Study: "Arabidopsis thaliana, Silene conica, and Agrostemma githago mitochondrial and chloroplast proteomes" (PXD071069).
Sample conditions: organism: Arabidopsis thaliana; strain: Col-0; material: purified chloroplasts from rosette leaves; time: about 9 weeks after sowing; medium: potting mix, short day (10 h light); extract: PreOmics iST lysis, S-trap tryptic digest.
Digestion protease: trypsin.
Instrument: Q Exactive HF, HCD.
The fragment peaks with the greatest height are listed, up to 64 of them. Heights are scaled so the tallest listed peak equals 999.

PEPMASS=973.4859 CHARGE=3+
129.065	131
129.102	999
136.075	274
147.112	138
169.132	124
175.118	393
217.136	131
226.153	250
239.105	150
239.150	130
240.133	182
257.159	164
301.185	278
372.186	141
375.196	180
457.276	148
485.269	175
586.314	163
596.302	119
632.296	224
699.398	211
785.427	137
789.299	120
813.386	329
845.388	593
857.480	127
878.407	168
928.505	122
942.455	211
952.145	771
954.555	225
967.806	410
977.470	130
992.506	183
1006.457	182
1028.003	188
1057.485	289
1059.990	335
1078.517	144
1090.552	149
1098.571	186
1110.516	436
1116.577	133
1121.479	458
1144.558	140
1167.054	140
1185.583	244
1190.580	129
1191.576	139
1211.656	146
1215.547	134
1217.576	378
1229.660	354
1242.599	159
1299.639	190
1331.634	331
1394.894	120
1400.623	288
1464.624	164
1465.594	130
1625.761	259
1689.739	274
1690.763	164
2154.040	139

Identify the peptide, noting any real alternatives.
#1 KQDITITGASTLPKDEVDQM[Oxidation]VQEAER (99%)

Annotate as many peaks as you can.
175.12 [y(1)]; 375.20 [y(3)]; 632.30 [y(5)]; 878.41 [y(7)]; 1006.46 [y(8)]; 1121.48 [y(9)]; 1464.62 [y(12)]; 1689.74 [y(14)]; 845.39 [y(14)^2]; 1059.99 [y(19)^2]; 1110.52 [y(20)^2]; 1167.05 [y(21)^2]; 1217.58 [y(22)^2]; 1331.63 [y(24)^2]; 257.16 [b(2)]; 372.19 [b(3)]; 485.27 [b(4)]; 586.31 [b(5)]; 699.40 [b(6)]; 857.48 [b(8)]; 928.51 [b(9)]; 1116.58 [b(11)]; 1229.66 [b(12)]; 785.43 [b(15)^2]; 942.46 [y(8)-CH4SO]; 1057.49 [y(9)-CH4SO]; 1400.62 [y(12)-CH4SO]; 1625.76 [y(14)-CH4SO]; 813.39 [y(14)-CH4SO^2]; 1078.52 [y(20)-CH4SO^2]; 1185.58 [y(22)-CH4SO^2]; 239.15 [b(2)-H2O]; 240.13 [b(2)-NH3]; 1098.57 [b(11)-H2O]; 1211.66 [b(12)-H2O]; 1299.64 [b(24)-NH3^2]; 457.28 [a(4)]; 952.15 [precursor-CH4SO^3]; 967.81 [precursor-NH3^3]; 129.07 [GA internal]; 226.15 [PK internal]

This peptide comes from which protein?
Heat shock 70 kDa protein 6, chloroplastic (HSP70-6, Q9STW6, Arabidopsis thaliana), residues 567 to 592; number of other genes with the same peptide: 1.

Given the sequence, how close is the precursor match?
A theoretical m/z of 973.4852 puts the error at +0.7 ppm.

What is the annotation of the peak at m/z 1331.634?
m/z: 1331.634 | Ion: y(24)^2 | Description: the last 24 residues (DITITGASTLPKDEVDQMVQEAER), charge 2+